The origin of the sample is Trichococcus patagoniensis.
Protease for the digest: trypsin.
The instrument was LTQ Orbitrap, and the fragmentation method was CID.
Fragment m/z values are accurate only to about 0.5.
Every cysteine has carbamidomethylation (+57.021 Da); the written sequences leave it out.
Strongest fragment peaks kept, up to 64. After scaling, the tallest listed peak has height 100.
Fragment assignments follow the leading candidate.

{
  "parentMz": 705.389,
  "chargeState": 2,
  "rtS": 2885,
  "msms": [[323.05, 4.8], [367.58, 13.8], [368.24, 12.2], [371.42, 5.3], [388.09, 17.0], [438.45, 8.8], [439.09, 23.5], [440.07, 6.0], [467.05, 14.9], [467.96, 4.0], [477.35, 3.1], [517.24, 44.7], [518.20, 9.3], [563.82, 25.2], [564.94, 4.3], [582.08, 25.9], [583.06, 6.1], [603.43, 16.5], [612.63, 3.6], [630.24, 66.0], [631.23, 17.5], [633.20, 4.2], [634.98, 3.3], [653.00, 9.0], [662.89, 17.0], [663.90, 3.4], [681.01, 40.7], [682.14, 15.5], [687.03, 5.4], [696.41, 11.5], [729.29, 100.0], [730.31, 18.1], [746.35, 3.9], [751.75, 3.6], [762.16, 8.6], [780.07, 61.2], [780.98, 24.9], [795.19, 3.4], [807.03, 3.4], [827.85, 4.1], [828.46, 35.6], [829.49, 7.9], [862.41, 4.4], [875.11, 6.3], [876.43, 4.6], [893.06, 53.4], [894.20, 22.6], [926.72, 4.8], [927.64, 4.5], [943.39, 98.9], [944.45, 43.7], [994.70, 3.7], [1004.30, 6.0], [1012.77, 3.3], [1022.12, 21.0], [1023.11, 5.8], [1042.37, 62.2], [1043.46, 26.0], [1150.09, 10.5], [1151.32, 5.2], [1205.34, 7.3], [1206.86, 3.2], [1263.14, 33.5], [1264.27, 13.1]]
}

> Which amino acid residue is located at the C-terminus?
Lysine, K.

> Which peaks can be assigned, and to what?
m/z 388.09: y(3)+
m/z 517.24: y(4)+
m/z 630.24: y(5)+
m/z 729.29: y(6)+
m/z 828.46: y(7)+
m/z 943.39: y(8)+
m/z 1042.37: y(9)+
m/z 603.43: y(10)++
m/z 368.24: b(3)+
m/z 467.05: b(4)+
m/z 582.08: b(5)+
m/z 681.01: b(6)+
m/z 780.07: b(7)+
m/z 1022.12: b(9)+
m/z 762.16: b(7)-H2O+
m/z 1004.30: b(9)-H2O+
m/z 439.09: a(4)+
m/z 696.41: parent-H2O++
m/z 467.96: b(4)+ isotope
m/z 518.20: y(4)+ isotope
m/z 583.06: b(5)+ isotope
m/z 631.23: y(5)+ isotope
m/z 682.14: b(6)+ isotope
m/z 730.31: y(6)+ isotope
m/z 780.98: b(7)+ isotope
m/z 829.49: y(7)+ isotope
m/z 944.45: y(8)+ isotope
m/z 1023.11: b(9)+ isotope
m/z 1043.46: y(9)+ isotope

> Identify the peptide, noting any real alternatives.
* FGYVDVVIEQLK	near certain

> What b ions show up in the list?
b3, b4, b5, b6, b7 and b9.